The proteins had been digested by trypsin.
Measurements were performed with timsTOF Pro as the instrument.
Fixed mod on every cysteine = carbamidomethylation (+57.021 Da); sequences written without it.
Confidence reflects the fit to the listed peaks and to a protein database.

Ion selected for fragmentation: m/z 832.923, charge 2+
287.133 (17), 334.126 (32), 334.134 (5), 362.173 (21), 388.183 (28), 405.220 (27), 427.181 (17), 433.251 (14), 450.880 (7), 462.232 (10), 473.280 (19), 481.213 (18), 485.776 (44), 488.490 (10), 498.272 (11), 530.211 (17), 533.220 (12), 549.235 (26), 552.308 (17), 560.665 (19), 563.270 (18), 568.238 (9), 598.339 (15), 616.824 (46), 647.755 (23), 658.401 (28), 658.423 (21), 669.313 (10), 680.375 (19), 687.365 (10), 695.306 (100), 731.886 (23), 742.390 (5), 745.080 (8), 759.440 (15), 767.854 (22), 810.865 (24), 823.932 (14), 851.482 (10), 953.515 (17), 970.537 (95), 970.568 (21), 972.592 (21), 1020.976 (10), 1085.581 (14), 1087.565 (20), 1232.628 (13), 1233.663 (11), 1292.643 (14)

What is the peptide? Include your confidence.
  FGEVFDPNTGKVQAR [very high]

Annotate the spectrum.
695.306 b_6 | 970.537 y_9 | 616.824 y_11(2+) | 485.776 y_9(2+) | 658.401 y_6 | 362.173 int(VFD) | 473.280 y_4 | 953.515 y_9-17 | 759.440 y_7 | 823.932 prec-18(2+) | 1085.581 y_10 | 1232.628 y_11 | 334.134 b_3

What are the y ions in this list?
y4, y6, y7, y9, y10 and y11.

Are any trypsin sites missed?
Yes: after K11 (1 in all).